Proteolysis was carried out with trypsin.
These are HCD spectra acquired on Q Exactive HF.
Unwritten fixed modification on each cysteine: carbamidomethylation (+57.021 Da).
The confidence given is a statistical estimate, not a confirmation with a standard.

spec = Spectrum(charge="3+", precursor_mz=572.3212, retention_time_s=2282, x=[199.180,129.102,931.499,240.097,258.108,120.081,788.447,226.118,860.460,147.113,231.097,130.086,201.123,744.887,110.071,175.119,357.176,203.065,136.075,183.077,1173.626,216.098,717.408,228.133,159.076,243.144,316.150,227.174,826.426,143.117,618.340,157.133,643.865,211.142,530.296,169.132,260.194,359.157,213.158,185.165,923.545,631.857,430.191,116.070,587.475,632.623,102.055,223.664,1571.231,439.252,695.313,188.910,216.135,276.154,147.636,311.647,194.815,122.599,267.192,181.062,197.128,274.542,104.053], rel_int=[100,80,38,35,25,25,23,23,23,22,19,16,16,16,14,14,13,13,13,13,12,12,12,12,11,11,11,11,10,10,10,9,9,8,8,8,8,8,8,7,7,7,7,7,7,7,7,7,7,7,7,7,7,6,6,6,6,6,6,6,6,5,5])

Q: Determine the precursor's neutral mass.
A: 1713.942 Da = 3 × (m/z − 1.00728).

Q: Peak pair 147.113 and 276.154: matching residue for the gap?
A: A gap of 129.041 fits glutamate (E), residue mass 129.043.

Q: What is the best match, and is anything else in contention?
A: LISDINKAWERLEK - 0.99

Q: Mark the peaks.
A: 102.055 (E immonium), 129.102 (y1-H2O), 130.086 (y1-NH3), 147.113 (y1), 199.180 (a2), 227.174 (b2), 276.154 (y2), 316.150 (internal-ISD), 430.191 (internal-SDIN), 530.296 (y8++), 643.865 (y10++), 744.887 (y12++), 860.460 (y6), 931.499 (y7), 1173.626 (y9)